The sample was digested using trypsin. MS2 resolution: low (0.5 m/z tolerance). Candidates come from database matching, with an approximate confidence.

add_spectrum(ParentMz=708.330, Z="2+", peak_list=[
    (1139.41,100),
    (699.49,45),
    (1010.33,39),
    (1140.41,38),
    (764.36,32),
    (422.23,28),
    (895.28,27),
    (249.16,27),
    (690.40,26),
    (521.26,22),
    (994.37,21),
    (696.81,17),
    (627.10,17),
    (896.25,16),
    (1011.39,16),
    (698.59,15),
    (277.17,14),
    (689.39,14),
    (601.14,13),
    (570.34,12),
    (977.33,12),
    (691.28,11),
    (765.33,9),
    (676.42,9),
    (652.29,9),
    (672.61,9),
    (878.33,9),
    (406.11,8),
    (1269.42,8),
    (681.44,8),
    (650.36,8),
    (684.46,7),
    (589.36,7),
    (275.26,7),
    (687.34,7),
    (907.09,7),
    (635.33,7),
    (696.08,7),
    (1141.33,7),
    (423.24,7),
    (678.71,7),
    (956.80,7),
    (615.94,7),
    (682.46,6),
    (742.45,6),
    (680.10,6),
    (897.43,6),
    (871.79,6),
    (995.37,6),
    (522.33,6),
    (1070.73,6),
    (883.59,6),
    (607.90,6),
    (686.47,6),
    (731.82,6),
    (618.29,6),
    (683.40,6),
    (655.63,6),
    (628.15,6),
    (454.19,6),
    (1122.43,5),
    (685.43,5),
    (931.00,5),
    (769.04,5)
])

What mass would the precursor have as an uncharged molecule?
1414.645 Da, the result of (m/z minus 1.00728) times 2.

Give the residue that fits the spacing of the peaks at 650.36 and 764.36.
The gap comes to 114.00. The residue that fits is asparagine (N), residue mass 114.04.

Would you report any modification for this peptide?
No modification to report.

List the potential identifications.
YIEDMNEVFQK - 0.99

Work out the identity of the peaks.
{"a2": 249.16, "y2": 275.26, "b2": 277.17, "b3": 406.11, "y3": 422.23, "y3 iso1": 423.24, "y4 or b4": 521.26, "y9(2+)": 570.34, "y10(2+)": 627.10, "y5": 650.36, "b5": 652.29, "prec-H2O(2+)": 699.49, "y6": 764.36, "y6 iso1": 765.33, "b7-NH3 or y7-NH3": 878.33, "b7 or y7": 895.28, "b8-NH3": 977.33, "b8": 994.37, "b8 iso1": 995.37, "y8": 1010.33, "y8 iso1": 1011.39, "y9-NH3": 1122.43, "y9": 1139.41, "y9 iso1": 1140.41, "b10": 1269.42}

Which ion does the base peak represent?
m/z 1139.41 is identified as y9, representing the last 9 residues (EDMNEVFQK), charge 1+.

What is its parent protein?
Protein kinase C and casein kinase substrate in neurons protein 2 (A0A8W8NFN1), residues 218 to 228; the same sequence is also encoded elsewhere (other genes: 2).

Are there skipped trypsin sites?
The peptide contains none.

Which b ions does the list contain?
b2, b3, b5, b8 and b10.